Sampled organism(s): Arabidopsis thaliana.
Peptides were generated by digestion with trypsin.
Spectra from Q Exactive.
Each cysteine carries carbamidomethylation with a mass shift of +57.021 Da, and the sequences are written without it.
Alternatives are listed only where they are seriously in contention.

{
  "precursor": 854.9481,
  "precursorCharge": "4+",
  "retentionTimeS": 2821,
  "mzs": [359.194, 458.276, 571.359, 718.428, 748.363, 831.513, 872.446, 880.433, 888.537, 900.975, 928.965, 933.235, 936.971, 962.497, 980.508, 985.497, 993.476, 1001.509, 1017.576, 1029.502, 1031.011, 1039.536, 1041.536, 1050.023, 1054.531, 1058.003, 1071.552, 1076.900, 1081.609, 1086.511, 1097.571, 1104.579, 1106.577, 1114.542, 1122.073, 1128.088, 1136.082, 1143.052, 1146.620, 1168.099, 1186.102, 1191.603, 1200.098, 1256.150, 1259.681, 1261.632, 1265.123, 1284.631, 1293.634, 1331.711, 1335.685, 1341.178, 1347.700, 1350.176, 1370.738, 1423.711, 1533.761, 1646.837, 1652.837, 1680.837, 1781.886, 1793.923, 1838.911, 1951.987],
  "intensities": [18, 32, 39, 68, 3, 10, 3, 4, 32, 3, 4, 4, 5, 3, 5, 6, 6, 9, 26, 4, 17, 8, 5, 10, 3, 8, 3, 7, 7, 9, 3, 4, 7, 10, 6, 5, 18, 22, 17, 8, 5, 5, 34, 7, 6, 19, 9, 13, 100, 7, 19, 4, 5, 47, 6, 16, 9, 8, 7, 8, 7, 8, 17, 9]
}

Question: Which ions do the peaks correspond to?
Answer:
- y4, 458.276
- y5, 571.359
- y6, 718.428
- y7, 831.513
- y8, 888.537
- y9, 1017.576
- y10, 1146.620
- y19 2+, 1081.609
- y25 2+, 1370.738
- y27 3+, 1001.509
- y29 3+, 1076.900
- b7, 748.363
- b15, 1652.837
- b19 2+, 1031.011
- b21 2+, 1136.082
- b23 2+, 1265.123
- b24 2+, 1293.634
- b25 2+, 1350.176
- b26 2+, 1423.711
- b16-H2O, 1781.886
- b22-H2O 2+, 1191.603
- b24-H2O 2+, 1284.631
- b25-H2O 2+, 1341.178

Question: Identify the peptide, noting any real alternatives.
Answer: {"STILDM(ox)AGTFSDKRLFFGGPLEEGLFLVSPR": "99%"}

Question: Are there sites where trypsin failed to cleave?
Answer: It contains 2, located after K13 and R14.

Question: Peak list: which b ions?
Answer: b7, b15, b19, b21, b23, b24, b25 and b26.

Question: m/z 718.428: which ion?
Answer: Ion: y6. m/z: 718.428. Corresponds to the last 6 residues (FLVSPR), charge 1+.